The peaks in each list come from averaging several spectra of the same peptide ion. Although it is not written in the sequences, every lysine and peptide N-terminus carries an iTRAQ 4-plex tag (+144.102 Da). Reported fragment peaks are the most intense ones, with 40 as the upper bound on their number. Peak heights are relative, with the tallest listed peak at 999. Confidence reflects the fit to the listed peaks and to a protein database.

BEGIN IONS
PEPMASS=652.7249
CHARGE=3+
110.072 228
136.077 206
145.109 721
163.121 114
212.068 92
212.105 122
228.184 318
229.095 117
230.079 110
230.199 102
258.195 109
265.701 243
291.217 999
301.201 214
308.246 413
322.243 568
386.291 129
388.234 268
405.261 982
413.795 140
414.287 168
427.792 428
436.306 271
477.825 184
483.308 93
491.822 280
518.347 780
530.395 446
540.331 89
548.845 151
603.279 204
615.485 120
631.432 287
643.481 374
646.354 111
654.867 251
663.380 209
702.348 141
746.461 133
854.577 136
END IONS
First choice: IKLPNQNNDILNK
Confidence in the match: confident, 99%
Next best: none close
Mods: only the fixed ones | Formula: C78[13C]9H150N23[15N]3O24 | Residues the ladder does not order: P4-N5
Fragment assignments: intact tag at 145.11 | PN internal at 212.11 | NN internal at 229.10 | ND internal at 230.08 | a1 at 230.20 | b1 at 258.20 | b2++ at 265.70 | y1 at 291.22 | b3++ at 322.24 | KL internal at 386.29 | y2-NH3 at 388.23 | y2 at 405.26 | b5++ at 427.79 | b6-NH3++ at 483.31 | b6++ at 491.82 | y3 at 518.35 | b2 at 530.40 | b7-NH3++ at 540.33 | b7++ at 548.85 | a3 at 615.49 | y4 at 631.43 | b3 at 643.48 | b9-NH3++ at 654.87 | b9++ at 663.38 | y5 at 746.46 | b5 at 854.58

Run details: The material is from Plasmodium falciparum. Fragmented using HCD.